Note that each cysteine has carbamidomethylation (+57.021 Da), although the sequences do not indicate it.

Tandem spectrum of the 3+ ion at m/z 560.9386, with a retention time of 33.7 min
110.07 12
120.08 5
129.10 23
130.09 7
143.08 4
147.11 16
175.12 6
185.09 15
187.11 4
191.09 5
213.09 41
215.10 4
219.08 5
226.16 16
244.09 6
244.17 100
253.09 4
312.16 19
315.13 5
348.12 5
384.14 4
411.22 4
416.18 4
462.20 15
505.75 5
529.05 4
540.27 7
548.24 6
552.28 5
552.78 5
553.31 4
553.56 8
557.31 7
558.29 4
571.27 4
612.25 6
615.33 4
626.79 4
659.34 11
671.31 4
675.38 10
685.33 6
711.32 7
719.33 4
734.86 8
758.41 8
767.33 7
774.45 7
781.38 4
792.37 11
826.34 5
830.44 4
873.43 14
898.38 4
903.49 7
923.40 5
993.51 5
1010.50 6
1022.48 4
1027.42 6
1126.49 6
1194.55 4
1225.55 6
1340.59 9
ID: PDVVEMHDVTAQDPK [99%]
Mods: none | Precursor error: +6.8 ppm | Share of listed intensity explained: 71% | Protein match: Splicing factor 3B subunit 2 (SF3B2, Q13435) | Protein's organism: Homo sapiens | Neutral mass: 1679.794 Da
What each peak is:
110.07 12 Imm-H
120.08 5 none
129.10 23 y1-H2O
130.09 7 y1-NH3
143.08 4 none
147.11 16 y1
175.12 6 none
185.09 15 a2
187.11 4 internal-DV-CO
191.09 5 none
213.09 41 b2
215.10 4 internal-DV
219.08 5 none
226.16 16 y2-H2O
244.09 6 internal-QD
244.17 100 y2
253.09 4 internal-HD
312.16 19 b3
315.13 5 internal-AQD
348.12 5 none
384.14 4 internal-MHD
411.22 4 b4
416.18 4 internal-TAQD
462.20 15 b8^2
505.75 5 y9^2
529.05 4 none
540.27 7 b5
548.24 6 none
552.28 5 none
552.78 5 none
553.31 4 none
553.56 8 none
557.31 7 none
558.29 4 y5
571.27 4 y10^2
612.25 6 none
615.33 4 none
626.79 4 y11-H2O^2
659.34 11 y6
671.31 4 b6
675.38 10 none
685.33 6 y12^2
711.32 7 none
719.33 4 b13^2
734.86 8 y13^2
758.41 8 y7
767.33 7 none
774.45 7 none
781.38 4 none
792.37 11 y14^2
826.34 5 none
830.44 4 none
873.43 14 y8
898.38 4 none
903.49 7 none
923.40 5 b8
993.51 5 none
1010.50 6 y9
1022.48 4 b9
1027.42 6 none
1126.49 6 none
1194.55 4 b11
1225.55 6 none
1340.59 9 none

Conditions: Species: Homo sapiens. Proteins were subjected to digestion with trypsin. Ions fragmented via HCD.